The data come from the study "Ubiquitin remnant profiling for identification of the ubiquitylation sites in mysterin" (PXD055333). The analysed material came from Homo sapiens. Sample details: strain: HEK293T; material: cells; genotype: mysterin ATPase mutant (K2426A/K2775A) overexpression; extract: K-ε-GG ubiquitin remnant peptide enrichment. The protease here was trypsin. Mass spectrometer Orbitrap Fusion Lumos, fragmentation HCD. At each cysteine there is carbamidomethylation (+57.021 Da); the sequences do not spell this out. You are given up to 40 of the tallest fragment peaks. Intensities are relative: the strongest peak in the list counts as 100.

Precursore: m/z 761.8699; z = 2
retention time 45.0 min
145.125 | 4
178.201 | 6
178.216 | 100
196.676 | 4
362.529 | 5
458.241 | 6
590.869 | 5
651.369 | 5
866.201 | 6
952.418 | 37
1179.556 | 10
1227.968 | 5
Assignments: 458.241 b3, 952.418 y7, 1179.556 y9
Assignment: TK(+114.04)NIPVYECER
Assignment confidence: 90%
Other candidates: none in contention
Chemical formula: C64H103N19O22S; Mass error: +0.4 ppm; Matched intensity: 27%; Bonds covered: 3 of 10; Species: Homo sapiens